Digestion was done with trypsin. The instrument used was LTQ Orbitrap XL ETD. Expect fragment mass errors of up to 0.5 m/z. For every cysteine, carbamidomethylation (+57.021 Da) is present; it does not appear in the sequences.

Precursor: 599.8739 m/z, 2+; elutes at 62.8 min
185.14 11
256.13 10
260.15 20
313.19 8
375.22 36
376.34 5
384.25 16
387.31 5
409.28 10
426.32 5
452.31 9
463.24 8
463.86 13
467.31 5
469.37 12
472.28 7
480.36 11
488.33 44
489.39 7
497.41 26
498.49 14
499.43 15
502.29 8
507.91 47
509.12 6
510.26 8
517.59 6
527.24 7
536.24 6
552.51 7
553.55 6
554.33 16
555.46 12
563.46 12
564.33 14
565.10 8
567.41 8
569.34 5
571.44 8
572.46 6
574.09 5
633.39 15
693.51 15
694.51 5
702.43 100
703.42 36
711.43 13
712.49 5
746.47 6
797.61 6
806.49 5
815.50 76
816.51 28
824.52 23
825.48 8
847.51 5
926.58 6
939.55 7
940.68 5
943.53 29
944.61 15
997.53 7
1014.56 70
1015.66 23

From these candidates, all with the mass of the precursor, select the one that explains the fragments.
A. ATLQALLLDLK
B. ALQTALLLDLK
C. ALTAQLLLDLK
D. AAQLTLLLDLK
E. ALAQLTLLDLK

Answer: E (ALAQLTLLDLK).

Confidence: 99%
Fragment annotation: 702.43 y6, 815.50 y7, 1014.56 y9, 507.91 y9++, 488.33 y4, 375.22 y3, 703.42 y6 iso1, 943.53 y8, 816.51 y7 iso1, 497.41 b5, 1015.66 y9 iso1, 824.52 b8, 260.15 y2, 384.25 b4, 944.61 y8 iso1, 693.51 b7-H2O, 564.33 y10++, 711.43 b7, 480.36 b5-NH3, 185.14 b2, 256.13 b3, 825.48 b8 iso1, 472.28 y8++, 489.39 y4 iso1, 939.55 b9, 997.53 y9-NH3, 926.58 y8-NH3, 797.61 y7-H2O, 806.49 b8-H2O, 712.49 b7 iso1, 376.34 y3 iso1, 940.68 b9 iso1